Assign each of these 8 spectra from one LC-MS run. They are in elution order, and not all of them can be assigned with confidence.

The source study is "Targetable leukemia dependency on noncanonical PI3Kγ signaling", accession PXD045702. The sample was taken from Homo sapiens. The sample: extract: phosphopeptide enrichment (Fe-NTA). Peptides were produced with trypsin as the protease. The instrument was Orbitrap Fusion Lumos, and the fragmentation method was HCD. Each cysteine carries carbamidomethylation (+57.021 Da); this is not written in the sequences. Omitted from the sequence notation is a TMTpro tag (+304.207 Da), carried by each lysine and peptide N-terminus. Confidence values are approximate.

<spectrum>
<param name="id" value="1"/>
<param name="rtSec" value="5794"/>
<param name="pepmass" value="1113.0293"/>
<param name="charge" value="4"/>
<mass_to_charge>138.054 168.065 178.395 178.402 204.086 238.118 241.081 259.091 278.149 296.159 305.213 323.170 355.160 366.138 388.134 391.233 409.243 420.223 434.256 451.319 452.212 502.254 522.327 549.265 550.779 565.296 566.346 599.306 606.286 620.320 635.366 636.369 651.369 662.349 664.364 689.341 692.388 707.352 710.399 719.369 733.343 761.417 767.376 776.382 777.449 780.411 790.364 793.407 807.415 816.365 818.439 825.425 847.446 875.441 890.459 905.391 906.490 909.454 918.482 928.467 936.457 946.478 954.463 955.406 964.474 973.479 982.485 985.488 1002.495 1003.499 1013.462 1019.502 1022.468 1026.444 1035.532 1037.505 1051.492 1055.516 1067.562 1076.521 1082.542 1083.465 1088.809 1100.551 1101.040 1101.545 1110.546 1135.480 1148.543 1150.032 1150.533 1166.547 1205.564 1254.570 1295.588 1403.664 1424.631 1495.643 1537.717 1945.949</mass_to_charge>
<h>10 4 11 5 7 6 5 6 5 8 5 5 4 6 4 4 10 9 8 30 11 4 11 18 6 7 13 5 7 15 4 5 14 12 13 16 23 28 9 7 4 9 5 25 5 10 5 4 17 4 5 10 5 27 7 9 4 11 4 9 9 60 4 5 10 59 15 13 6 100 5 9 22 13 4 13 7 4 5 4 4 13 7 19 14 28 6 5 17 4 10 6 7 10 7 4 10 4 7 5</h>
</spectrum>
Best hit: EGESPAAGPPPQELVEEEPSAPPTLLEEETEDGS(+79.97)DK
ID confidence: confident
Order taken from the database: G2-E3, P5-A6, P10-E18, P19-A21, P22-E29, T30-E31
Matched peaks: 241.081 is int. EE-H2O, 259.091 is int. EE, 278.149 is int. PPT-H2O, 296.159 is int. PPT, 305.213 is whole tag, 323.170 is int. PPQ, 355.160 is int. PQE, 388.134 is int. EEE, 409.243 is int. PPTL, 420.223 is int. PPPQ, 434.256 is b1, 451.319 is y1, 452.212 is int. PPQE, 522.327 is int. PPTLL, 549.265 is int. PPPQE, 565.296 is int. PPQEL, 566.346 is y2, 620.320 is b3, 635.366 is y3-H3PO4, 651.369 is int. PPTLLE, 662.349 is int. PPPQEL, 664.364 is int. PPQELV, 689.341 is b4-H2O, 692.388 is y4-H3PO4, 707.352 is b4, 733.343 is y3, 790.364 is y4, 807.415 is y5-H3PO4, 847.446 is a6, 875.441 is b6, 905.391 is y5, 918.482 is a7, 928.467 is b7-H2O, 936.457 is y6-H3PO4, 946.478 is b7, 973.479 is y15-H3PO4^2, 985.488 is b8-H2O, 1003.499 is b8, 1013.462 is y15-H2O^2, 1022.468 is y15^2, 1037.505 is y7-H3PO4, 1082.542 is b9-H2O, 1100.551 is b9, 1101.040 is y18-H3PO4^2, 1101.545 is y18-H3PO4^2 M+1, 1135.480 is y7, 1150.032 is y18^2, 1150.533 is y18^2 M+1, 1166.547 is y8-H3PO4, 1295.588 is y9-H3PO4, 1424.631 is y10-H3PO4, 1537.717 is y11-H3PO4, 1945.949 is y15-H3PO4

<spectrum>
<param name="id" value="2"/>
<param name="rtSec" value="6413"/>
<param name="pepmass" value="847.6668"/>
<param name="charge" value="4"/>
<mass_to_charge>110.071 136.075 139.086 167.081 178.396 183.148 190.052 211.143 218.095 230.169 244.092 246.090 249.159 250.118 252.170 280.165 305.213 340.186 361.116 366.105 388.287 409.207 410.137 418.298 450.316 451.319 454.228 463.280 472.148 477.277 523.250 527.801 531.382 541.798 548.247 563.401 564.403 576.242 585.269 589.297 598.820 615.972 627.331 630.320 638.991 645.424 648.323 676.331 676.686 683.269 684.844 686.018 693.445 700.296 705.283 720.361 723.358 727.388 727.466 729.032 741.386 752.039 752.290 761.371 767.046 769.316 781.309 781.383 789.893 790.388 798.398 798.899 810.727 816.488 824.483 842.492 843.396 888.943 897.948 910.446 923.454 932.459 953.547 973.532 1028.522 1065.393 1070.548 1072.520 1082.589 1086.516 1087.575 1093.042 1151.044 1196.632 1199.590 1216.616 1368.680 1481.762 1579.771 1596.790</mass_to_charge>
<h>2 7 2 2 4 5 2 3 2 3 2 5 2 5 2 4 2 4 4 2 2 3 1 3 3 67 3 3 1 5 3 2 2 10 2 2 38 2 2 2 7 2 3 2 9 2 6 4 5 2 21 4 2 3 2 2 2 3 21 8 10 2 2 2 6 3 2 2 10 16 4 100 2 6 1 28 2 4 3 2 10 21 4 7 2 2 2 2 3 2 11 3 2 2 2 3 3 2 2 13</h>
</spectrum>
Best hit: LLNGNHENGDLDPTS(+79.97)PLENMDYIK
ID confidence: fairly confident
Lower-ranked matches: LLNGNHENGDLDPT(+79.97)SPLENMDYIK (doubtful)
Too few site-determining ions to place the modification firmly.
Order taken from the database: G4-N5, P13-T14, S15-L17
Matched peaks under the best match: 110.071 is Imm-H, 136.075 is Imm-Y, 183.148 is int. PL-CO, 211.143 is int. PL, 218.095 is int. NM-CO, 244.092 is int. EN, 246.090 is int. NM, 305.213 is whole tag, 340.186 is int. PLE, 361.116 is int. NMD, 366.105 is int. PTS(+79.97), 410.137 is int. MDY, 418.298 is b1, 451.319 is y1, 454.228 is int. PLEN, 477.277 is b6^2, 531.382 is b2, 541.798 is b7^2, 564.403 is y2, 576.242 is int. PTS(+79.97)PL, 585.269 is int. PLENM, 598.820 is b8^2, 627.331 is b9^2, 645.424 is b3, 676.331 is b10-NH3^2, 684.844 is b10^2, 700.296 is int. PLENMD, 705.283 is int. PTS(+79.97)PLE, 727.466 is y3, 741.386 is b11^2, 789.893 is b12-H2O^2, 790.388 is b12-NH3^2, 798.899 is b12^2, 816.488 is b5, 824.483 is y4-H2O, 842.492 is y4, 888.943 is b14-H2O^2, 897.948 is b14^2, 932.459 is b15-H3PO4^2, 953.547 is b6, 973.532 is y5, 1070.548 is y6-NH3, 1082.589 is b7, 1086.516 is b17^2, 1087.575 is y6, 1151.044 is b18^2, 1196.632 is b8, 1199.590 is y7-NH3, 1216.616 is y7, 1368.680 is b10, 1481.762 is b11, 1579.771 is b12-NH3, 1596.790 is b12

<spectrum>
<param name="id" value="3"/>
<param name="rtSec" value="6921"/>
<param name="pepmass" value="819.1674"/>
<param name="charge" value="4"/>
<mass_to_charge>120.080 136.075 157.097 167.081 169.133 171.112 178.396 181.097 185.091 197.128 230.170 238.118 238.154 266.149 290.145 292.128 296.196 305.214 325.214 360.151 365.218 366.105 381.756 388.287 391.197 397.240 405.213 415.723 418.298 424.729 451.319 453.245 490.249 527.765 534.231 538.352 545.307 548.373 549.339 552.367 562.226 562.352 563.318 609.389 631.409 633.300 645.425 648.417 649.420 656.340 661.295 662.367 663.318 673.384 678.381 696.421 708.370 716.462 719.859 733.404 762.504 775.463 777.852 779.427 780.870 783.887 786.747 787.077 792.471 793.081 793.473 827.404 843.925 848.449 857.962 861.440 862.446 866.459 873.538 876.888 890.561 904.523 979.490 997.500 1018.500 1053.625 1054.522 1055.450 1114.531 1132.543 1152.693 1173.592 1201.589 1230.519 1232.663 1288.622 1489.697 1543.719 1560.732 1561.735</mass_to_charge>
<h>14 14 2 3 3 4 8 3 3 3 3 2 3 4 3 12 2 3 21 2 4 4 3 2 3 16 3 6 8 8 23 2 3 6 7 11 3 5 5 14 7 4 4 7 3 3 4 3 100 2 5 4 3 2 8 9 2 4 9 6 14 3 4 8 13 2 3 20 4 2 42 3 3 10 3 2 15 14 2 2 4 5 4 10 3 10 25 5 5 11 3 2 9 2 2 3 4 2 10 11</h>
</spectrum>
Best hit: LMETSMGFSSNAPTS(+79.97)PVVYQLPTK
ID confidence: fairly confident
Lower-ranked matches: LMETSMGFSSNAPT(+79.97)SPVVYQLPTK (doubtful)
Too few site-determining ions to place the modification firmly.
Order taken from the database: S10-N11, P13-V17
Matched peaks under the best match: 120.080 is Imm-F, 136.075 is Imm-Y, 169.133 is int. PV-CO, 197.128 is int. PV, 292.128 is int. YQ, 296.196 is int. PVV, 305.214 is whole tag, 325.214 is y3^2, 360.151 is int. SSNA, 366.105 is int. PTS(+79.97), 381.756 is y4^2, 391.197 is int. VYQ, 405.213 is int. YQL, 418.298 is b1, 451.319 is y1, 549.339 is b2, 552.367 is y2, 562.226 is int. PTS(+79.97)PV, 631.409 is y3-H2O, 649.420 is y3, 661.295 is int. PTS(+79.97)PVV, 678.381 is b3, 762.504 is y4, 779.427 is b4, 848.449 is b5-H2O, 866.459 is b5, 873.538 is y5-NH3, 890.561 is y5, 979.490 is b6-H2O, 997.500 is b6, 1053.625 is y6, 1054.522 is b7, 1152.693 is y7, 1173.592 is a8, 1201.589 is b8, 1288.622 is b9, 1489.697 is b11, 1543.719 is b12-NH3, 1560.732 is b12, 1561.735 is b12 M+1

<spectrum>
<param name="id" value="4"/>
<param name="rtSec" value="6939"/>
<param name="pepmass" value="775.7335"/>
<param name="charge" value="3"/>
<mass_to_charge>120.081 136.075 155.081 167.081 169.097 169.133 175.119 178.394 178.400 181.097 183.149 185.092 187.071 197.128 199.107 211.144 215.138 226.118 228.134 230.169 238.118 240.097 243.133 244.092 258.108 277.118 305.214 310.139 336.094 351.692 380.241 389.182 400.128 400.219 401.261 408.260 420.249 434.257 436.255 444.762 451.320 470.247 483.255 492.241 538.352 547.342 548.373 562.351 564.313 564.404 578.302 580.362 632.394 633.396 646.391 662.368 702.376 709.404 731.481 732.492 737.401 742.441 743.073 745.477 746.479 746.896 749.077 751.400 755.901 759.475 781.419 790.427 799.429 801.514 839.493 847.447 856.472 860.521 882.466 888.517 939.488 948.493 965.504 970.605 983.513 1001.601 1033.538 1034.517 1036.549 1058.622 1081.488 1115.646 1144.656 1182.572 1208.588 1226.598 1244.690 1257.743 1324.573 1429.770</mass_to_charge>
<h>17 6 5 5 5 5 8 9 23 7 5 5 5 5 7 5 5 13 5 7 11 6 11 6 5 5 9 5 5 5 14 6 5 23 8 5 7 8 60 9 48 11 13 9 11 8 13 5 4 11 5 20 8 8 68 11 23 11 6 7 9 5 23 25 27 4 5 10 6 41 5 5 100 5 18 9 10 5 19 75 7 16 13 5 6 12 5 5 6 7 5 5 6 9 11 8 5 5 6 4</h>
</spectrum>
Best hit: MPLLELGGETT(+79.97)PPLSTER
ID confidence: fairly confident
Order taken from the database: P2-L3, T10-T11, P13-L14, S15-E17
Matched peaks: 175.119 is y1, 183.149 is int. PL-CO, 187.071 is int. GE, 211.144 is int. PL, 215.138 is int. LE-CO, 228.134 is int. LGG, 243.133 is int. LE, 244.092 is int. GGE, 305.214 is whole tag, 351.692 is y6^2, 400.219 is y7^2, 408.260 is a1, 436.255 is b1, 492.241 is y4, 646.391 is b3, 702.376 is y6, 731.481 is a4, 743.073 is precursor-H3PO4^3, 759.475 is b4, 781.419 is y7-H2O, 799.429 is y7, 860.521 is a5, 882.466 is y8-H3PO4, 888.517 is b5, 983.513 is y9-H3PO4, 1001.601 is b6, 1058.622 is b7, 1081.488 is y9, 1115.646 is b8, 1226.598 is y12-H3PO4, 1244.690 is b9, 1324.573 is y12

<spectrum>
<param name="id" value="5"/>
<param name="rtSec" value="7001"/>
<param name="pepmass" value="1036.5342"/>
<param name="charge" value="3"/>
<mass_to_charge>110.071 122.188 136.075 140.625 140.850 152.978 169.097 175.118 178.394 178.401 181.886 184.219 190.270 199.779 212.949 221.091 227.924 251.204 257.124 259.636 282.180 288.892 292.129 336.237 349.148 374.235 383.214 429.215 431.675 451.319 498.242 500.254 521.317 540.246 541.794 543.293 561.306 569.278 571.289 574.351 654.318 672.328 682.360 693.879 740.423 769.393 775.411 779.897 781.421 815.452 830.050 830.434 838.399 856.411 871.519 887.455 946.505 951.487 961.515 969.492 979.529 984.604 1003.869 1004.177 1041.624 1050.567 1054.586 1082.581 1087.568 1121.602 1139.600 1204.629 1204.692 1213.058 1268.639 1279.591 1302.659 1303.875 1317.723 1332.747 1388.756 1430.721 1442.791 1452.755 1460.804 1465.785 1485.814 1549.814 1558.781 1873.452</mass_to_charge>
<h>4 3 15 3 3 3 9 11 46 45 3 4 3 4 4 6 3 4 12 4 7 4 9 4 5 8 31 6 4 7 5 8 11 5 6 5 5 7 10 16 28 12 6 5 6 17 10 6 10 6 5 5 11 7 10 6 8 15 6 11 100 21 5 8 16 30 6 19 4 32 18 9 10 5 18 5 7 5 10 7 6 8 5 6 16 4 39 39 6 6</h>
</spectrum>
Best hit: S(+79.97)LSPSLLGYQQPALM(+15.99)AAPLSLADAHR
ID confidence: fairly confident
Lower-ranked matches: SLS(+79.97)PSLLGYQQPALM(+15.99)AAPLSLADAHR (doubtful)
Too few site-determining ions to place the modification firmly.
Order taken from the database: S1-S3, P4-S5, A13-L14, P18-S20, A24-H25
Matched peaks under the best match: 110.071 is Imm-H, 136.075 is Imm-Y, 169.097 is int. PA, 175.118 is y1, 221.091 is int. GY, 257.124 is int. QQ, 282.180 is int. PAL, 292.129 is int. YQ, 349.148 is int. GYQ, 383.214 is y3, 429.215 is int. PALM(+15.99), 498.242 is y4, 500.254 is int. PALM(+15.99)A, 561.306 is y11^2, 569.278 is y5, 571.289 is int. PALM(+15.99)AA, 574.351 is b3-H3PO4, 654.318 is b3-H2O, 672.328 is b3, 682.360 is y6, 775.411 is y15^2, 830.434 is y16-H2O^2, 838.399 is b5-H2O, 856.411 is b5, 871.519 is b6-H3PO4, 951.487 is b6-H2O, 961.515 is y9-H2O, 969.492 is b6, 979.529 is y9, 984.604 is b7-H3PO4, 1003.869 is precursor-H3PO4^3, 1041.624 is b8-H3PO4, 1050.567 is y10, 1054.586 is a7, 1082.581 is b7, 1121.602 is y11, 1139.600 is b8, 1204.692 is b9-H3PO4, 1268.639 is y12, 1302.659 is b9, 1317.723 is y13-CH4SO, 1332.747 is b10-H3PO4, 1388.756 is y14-CH4SO, 1430.721 is b10, 1452.755 is y14, 1460.804 is b11-H3PO4, 1485.814 is y15-CH4SO, 1549.814 is y15, 1558.781 is b11

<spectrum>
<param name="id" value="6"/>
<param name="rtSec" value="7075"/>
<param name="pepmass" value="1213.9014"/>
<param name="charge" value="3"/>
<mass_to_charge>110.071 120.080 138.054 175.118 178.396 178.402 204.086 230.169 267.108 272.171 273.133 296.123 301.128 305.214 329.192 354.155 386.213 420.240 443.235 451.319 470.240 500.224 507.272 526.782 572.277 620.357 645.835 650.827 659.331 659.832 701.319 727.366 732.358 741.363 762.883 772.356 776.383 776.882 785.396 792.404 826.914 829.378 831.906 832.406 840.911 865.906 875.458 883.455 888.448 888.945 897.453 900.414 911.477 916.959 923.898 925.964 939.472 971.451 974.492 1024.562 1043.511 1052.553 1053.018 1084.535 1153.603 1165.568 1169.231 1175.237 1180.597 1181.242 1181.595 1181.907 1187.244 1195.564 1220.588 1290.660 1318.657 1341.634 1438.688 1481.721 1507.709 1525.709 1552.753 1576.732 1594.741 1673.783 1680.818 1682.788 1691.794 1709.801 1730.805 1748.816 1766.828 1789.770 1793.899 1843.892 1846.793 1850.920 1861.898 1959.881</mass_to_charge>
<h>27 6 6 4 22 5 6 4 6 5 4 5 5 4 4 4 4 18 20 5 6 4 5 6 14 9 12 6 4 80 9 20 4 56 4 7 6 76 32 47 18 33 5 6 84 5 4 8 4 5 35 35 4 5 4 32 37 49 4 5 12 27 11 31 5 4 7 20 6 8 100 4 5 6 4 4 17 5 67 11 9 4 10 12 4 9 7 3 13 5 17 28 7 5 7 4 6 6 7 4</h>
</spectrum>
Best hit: DSLGDFIEHYAQLGPSS(+79.97)PEQLAAGAEEGGGPR
ID confidence: leaning
Lower-ranked matches: DSLGDFIEHYAQLGPS(+79.97)SPEQLAAGAEEGGGPR (doubtful)
Too few site-determining ions to place the modification firmly.
Matched peaks under the best match: 110.071 is Imm-H, 120.080 is Imm-F, 175.118 is y1, 267.108 is int. EH, 272.171 is y2, 273.133 is int. HY-CO, 301.128 is int. HY, 305.214 is whole tag, 329.192 is y3, 386.213 is y4, 420.240 is b1, 443.235 is y5, 500.224 is int. HYAQ, 507.272 is b2, 572.277 is y6, 620.357 is b3, 650.827 is b9-H2O^2, 659.832 is b9^2, 701.319 is y7, 732.358 is b10-H2O^2, 741.363 is b10^2, 772.356 is y8, 776.882 is b11^2, 792.404 is b5, 829.378 is y9, 831.906 is b12-H2O^2, 832.406 is b12-H2O^2 M+1, 840.911 is b12^2, 888.448 is b13-H2O^2, 888.945 is b13-NH3^2, 897.453 is b13^2, 900.414 is y10, 911.477 is a6, 916.959 is b14-H2O^2, 923.898 is y19^2, 925.964 is b14^2, 939.472 is b6, 971.451 is y11, 974.492 is b15^2, 1024.562 is a7, 1052.553 is b7, 1084.535 is y12, 1153.603 is a8, 1165.568 is b19-H3PO4^2, 1181.242 is precursor-H3PO4^3, 1181.595 is b8, 1195.564 is y13-NH3, 1290.660 is a9, 1318.657 is b9, 1341.634 is y14, 1438.688 is y15, 1481.721 is b10, 1507.709 is y16-H3PO4, 1525.709 is b26-H2O^2, 1552.753 is b11, 1594.741 is y17-H3PO4, 1680.818 is b12, 1691.794 is y18-H3PO4, 1748.816 is y19-H3PO4, 1789.770 is y18, 1793.899 is b13, 1846.793 is y19, 1850.920 is b14, 1861.898 is y20-H3PO4, 1959.881 is y20

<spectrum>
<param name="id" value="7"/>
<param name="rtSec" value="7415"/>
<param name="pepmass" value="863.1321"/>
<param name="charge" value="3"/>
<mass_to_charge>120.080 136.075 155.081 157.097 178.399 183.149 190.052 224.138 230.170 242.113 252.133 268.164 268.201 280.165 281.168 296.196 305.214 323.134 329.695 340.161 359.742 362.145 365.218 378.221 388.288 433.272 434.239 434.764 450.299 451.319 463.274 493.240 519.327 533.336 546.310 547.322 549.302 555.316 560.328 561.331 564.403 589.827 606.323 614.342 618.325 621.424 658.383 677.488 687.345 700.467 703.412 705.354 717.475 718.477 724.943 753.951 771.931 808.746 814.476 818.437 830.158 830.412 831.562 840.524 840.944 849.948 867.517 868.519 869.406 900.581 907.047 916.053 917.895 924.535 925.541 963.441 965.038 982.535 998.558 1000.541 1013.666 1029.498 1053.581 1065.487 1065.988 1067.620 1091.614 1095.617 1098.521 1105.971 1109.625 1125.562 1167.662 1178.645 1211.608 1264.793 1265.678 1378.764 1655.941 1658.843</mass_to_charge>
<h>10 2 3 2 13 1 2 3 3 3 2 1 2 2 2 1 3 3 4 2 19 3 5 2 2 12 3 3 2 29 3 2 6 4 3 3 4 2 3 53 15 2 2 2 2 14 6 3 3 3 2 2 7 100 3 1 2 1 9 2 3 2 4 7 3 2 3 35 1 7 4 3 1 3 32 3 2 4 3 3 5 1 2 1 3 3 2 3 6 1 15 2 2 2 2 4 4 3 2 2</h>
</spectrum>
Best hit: QQPPLGPSS(+79.97)SLLS(+79.97)LPGLK
ID confidence: leaning
Lower-ranked matches: QQPPLGPSSS(+79.97)LLS(+79.97)LPGLK (doubtful); QQPPLGPS(+79.97)SSLLS(+79.97)LPGLK (doubtful)
Too few site-determining ions to place the modification firmly.
Matched peaks under the best match: 155.081 is int. GP, 242.113 is int. GPS, 268.164 is int. PLG, 305.214 is whole tag, 359.742 is y4^2, 365.218 is int. PPLG, 433.272 is b1, 451.319 is y1, 533.336 is a2, 547.322 is y7-H2O^2, 549.302 is int. PPLGPS, 561.331 is b2, 564.403 is y2, 621.424 is y3, 658.383 is b3, 700.467 is y4-H2O, 718.477 is y4, 831.562 is y5, 840.524 is a5, 868.519 is b5, 900.581 is y6-H3PO4, 925.541 is b6, 965.038 is y16-H3PO4^2, 998.558 is y6, 1013.666 is y7-H3PO4, 1091.614 is b8-H2O, 1109.625 is b8, 1178.645 is b9-H3PO4, 1265.678 is b10-H3PO4, 1378.764 is b11-H3PO4, 1658.843 is b13-H3PO4

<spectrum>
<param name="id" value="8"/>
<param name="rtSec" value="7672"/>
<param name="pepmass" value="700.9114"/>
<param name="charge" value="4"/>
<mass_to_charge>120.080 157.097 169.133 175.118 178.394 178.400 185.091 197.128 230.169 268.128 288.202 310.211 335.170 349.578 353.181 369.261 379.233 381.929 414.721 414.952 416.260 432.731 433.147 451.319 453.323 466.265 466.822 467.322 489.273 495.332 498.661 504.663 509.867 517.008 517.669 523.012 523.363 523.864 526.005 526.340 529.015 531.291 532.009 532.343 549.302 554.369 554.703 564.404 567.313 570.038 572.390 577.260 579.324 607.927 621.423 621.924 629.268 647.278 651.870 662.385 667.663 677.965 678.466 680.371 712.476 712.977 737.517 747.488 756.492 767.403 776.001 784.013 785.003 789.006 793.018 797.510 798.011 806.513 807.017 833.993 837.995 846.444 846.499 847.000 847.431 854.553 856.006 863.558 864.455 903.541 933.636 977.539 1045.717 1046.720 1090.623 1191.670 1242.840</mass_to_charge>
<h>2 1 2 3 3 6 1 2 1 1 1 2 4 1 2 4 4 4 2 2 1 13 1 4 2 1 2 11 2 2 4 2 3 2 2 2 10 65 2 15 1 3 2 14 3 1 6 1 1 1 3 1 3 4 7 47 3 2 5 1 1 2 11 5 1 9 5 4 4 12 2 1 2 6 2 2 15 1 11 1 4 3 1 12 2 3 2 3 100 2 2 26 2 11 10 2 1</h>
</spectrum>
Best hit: KPVIPVLS(+79.97)STILPSTYQIR
ID confidence: fairly confident
Lower-ranked matches: KPVIPVLSS(+79.97)TILPSTYQIR (doubtful)
Too few site-determining ions to place the modification firmly.
Order taken from the database: P2-V3, S8-S9
Matched peaks under the best match: 157.097 is int. PS-CO, 169.133 is int. PV-CO, 175.118 is y1, 185.091 is int. PS, 197.128 is int. PV, 288.202 is y2, 310.211 is int. PVI, 369.261 is b1^2, 416.260 is y3, 432.731 is y7^2, 467.322 is b3^2, 489.273 is y8^2, 523.864 is b4^2, 572.390 is b5^2, 577.260 is int. PSTYQ, 579.324 is y4, 621.924 is b6^2, 678.466 is b7^2, 680.371 is y5, 712.977 is b8-H3PO4^2, 737.517 is b1, 756.492 is b9-H3PO4^2, 767.403 is y6, 807.017 is b10-H3PO4^2, 846.444 is y7-H2O, 847.000 is b10-H2O^2, 847.431 is y7-NH3, 856.006 is b10^2, 863.558 is b11-H3PO4^2, 864.455 is y7, 903.541 is b11-H2O^2, 933.636 is b3, 977.539 is y8, 1046.720 is b4, 1090.623 is y9, 1191.670 is y10, 1242.840 is b6